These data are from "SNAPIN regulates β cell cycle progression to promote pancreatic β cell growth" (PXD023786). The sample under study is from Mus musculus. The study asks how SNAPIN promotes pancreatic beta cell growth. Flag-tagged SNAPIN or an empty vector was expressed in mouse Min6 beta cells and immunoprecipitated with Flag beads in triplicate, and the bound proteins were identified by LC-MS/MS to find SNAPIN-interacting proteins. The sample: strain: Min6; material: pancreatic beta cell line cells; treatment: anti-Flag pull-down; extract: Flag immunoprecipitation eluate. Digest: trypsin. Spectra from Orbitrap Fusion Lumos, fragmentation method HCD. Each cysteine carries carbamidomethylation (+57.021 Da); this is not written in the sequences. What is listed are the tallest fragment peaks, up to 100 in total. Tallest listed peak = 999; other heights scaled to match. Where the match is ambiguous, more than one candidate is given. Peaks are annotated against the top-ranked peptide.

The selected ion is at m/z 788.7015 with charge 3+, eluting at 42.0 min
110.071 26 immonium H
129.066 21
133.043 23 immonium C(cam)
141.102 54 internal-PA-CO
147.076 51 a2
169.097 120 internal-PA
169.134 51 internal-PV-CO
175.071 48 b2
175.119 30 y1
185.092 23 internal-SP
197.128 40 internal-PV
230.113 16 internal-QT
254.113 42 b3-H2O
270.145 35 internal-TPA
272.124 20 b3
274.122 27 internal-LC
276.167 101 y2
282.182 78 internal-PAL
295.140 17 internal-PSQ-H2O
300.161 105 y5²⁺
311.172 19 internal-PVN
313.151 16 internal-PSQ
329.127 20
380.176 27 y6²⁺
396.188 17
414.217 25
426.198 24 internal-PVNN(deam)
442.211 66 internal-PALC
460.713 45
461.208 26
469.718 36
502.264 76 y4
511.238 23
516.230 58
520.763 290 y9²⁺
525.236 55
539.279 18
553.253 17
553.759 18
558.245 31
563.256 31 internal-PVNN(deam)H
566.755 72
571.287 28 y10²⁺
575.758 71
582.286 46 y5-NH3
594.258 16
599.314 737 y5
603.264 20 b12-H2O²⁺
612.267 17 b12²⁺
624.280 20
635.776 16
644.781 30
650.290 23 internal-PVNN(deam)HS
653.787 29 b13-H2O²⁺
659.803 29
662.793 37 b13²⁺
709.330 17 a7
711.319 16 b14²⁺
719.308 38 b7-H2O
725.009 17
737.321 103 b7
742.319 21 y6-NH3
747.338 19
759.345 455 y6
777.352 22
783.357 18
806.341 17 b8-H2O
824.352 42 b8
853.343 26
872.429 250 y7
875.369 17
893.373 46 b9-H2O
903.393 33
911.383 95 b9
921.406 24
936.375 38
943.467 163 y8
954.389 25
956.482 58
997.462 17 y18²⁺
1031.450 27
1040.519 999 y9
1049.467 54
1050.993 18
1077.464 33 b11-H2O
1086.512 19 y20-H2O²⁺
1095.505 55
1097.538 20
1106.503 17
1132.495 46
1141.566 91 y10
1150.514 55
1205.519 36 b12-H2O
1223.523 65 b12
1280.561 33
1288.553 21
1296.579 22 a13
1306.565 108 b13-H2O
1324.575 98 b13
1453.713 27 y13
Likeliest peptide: SSPVNN(deam)HSSPSQTPALCPPETR 55%; alternatively SSPVN(deam)NHSSPSQTPALCPPETR 45%
Protein match: Centrosomal protein of 170 kDa (Cep170, Q6A065)
Location: 1521-1542
Observed mass: 2363.083 Da